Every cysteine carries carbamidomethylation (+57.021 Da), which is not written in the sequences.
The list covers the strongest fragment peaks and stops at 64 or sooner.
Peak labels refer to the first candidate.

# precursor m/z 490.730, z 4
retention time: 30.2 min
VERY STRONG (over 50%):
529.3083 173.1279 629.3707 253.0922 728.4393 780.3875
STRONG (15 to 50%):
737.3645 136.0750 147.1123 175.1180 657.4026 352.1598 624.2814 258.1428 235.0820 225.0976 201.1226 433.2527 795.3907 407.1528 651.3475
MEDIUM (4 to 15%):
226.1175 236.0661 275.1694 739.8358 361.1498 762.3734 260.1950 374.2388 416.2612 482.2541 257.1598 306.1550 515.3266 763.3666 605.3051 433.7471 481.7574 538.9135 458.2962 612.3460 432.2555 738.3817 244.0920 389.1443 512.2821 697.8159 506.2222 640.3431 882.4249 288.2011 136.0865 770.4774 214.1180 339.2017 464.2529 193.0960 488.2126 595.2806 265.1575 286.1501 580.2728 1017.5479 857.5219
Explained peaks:
m/z 175.1180: y1 +R
m/z 432.2555: y4 +TVG
m/z 529.3083: y5 +P
m/z 265.1575: y5++
m/z 657.4026: y6 +K
m/z 857.5219: y8 +SL
m/z 1017.5479: y9 +C
m/z 697.8159: y12++ +CGC
m/z 512.2821: y5-NH3
Proposed peptide: IPAHM(+15.99)CGCCSLKPTVGR
Certainty: secure
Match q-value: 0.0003

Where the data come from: The origin of the sample is Mytilus edulis. Digestion enzyme: trypsin. The instrument was Q Exactive.